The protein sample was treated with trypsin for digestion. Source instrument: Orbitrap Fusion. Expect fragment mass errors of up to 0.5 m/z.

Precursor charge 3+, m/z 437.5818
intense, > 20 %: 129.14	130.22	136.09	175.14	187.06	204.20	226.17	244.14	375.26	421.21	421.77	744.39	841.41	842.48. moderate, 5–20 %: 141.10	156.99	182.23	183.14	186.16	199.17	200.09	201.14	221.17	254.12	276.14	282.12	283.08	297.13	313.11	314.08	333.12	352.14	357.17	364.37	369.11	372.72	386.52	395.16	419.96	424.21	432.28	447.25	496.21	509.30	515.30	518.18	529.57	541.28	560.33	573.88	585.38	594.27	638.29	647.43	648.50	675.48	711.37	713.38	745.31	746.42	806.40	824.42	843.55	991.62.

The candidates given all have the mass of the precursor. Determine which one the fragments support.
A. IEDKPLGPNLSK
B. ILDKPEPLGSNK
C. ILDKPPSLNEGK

ILDKPPSLNEGK, listed as C. b and y ions with a match: 1 for A, 5 for B and 10 for C.

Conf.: near certain
Peak annotations: y1-H2O (129.14), y2-H2O (186.16), y2-NH3 (187.06), a2 (199.17), y2 (204.20), y3 (333.12), y7++ (372.72), y8++ (421.21), y4 (447.25), y5 (560.33), y6 (647.43), y7 (744.39), y7 isotope (745.31), y8 (841.41)